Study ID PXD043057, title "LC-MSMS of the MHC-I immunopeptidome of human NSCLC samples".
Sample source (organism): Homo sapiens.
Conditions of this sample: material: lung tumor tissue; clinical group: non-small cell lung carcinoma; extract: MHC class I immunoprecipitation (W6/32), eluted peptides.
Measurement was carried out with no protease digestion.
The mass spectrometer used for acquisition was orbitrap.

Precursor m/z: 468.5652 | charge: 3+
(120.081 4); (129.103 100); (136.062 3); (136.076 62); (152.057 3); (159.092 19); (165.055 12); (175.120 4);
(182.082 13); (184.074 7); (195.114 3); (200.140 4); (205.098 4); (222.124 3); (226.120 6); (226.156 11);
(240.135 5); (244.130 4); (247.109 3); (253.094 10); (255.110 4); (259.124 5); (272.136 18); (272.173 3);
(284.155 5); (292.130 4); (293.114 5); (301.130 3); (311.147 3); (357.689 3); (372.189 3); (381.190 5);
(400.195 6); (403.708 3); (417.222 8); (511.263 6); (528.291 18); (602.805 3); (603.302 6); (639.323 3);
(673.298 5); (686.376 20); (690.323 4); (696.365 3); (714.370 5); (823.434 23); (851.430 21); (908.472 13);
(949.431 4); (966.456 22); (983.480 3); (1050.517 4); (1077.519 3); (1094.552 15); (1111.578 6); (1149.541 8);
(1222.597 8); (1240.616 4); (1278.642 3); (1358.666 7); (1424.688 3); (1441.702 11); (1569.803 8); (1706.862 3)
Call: RDQKWHDKQY
Reliability: 99%
Bond coverage: 8 of 9
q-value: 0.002
Protein match: Small ribosomal subunit protein uS12 (RPS23, P62266)
Position in protein: 18-27
Observed mass: 1402.674 Da
Marked peaks:
| m/z | ion |
|---|---|
| 136.076 | immonium Y |
| 159.092 | immonium W |
| 182.082 | y1 |
| 244.130 | internal DK |
| 253.094 | internal HD |
| 255.110 | b2-NH3 |
| 272.136 | b2 |
| 292.130 | y2-H2O |
| 293.114 | y2-NH3 |
| 357.689 | b5(2+) |
| 372.189 | internal DQK |
| 381.190 | internal HDK |
| 400.195 | b3 |
| 511.263 | b4-NH3 |
| 528.291 | b4 |
| 602.805 | b9-H2O(2+) |
| 603.302 | b9-NH3(2+) |
| 673.298 | y5-NH3 |
| 686.376 | a5 |
| 690.323 | y5 |
| 696.365 | b5-H2O |
| 714.370 | b5 |
| 823.434 | a6 |
| 851.430 | b6 |
| 949.431 | b7-NH3 |
| 966.456 | b7 |
| 1077.519 | b8-NH3 |
| 1094.552 | b8 |